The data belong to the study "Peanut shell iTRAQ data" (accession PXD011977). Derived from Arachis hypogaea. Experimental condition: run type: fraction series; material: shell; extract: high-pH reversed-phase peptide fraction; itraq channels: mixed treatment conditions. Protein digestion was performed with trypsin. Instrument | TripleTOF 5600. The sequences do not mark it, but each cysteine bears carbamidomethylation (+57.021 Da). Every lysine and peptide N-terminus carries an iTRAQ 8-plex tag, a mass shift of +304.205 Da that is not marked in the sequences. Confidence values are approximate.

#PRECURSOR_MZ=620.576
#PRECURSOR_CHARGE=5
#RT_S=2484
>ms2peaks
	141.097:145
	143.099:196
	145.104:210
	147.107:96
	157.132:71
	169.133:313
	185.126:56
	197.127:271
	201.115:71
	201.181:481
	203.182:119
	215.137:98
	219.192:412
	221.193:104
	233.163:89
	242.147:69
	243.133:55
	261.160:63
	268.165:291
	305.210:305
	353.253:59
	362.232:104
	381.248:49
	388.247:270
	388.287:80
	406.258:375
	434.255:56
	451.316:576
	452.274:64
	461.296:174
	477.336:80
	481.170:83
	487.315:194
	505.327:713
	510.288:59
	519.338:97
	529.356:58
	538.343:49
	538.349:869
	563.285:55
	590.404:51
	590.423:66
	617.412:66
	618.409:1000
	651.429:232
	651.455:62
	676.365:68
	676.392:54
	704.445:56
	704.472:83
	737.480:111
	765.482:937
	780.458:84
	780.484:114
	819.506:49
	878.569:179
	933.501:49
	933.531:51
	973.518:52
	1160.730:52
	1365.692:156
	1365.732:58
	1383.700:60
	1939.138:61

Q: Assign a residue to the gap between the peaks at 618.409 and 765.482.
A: Gap 147.073: phenylalanine (F), residue mass 147.068.

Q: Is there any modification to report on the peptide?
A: None.

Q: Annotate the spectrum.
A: 451.316 [y1 +K]; 538.349 [y2 +S]; 651.429 [y3 +L]; 780.484 [y4 +E]; 1160.730 [y8]; 406.258 [b1 +T]; 505.327 [b2 +V]; 618.409 [b3 +L]; 765.482 [b4 +F]; 878.569 [b5 +L]; 1939.138 [b12]; 261.160 [y2-NH3²⁺]; 487.315 [b2-H2O]; 477.336 [a2]; 590.423 [a3]; 737.480 [a4]; 157.132 [int. AI-CO]; 169.133 [int. PV-CO]; 185.126 [int. AI]; 197.127 [int. PV]; 215.137 [int. TL]; 242.147 [int. LQ]; 243.133 [int. IE]; 268.165 [int. PVA]; 381.248 [int. PVAI]; 510.288 [int. PVAIE]; 305.210 [cleaved tag]

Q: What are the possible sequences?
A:
  TVLFLQNDGTLKPVAIELSK [0.99]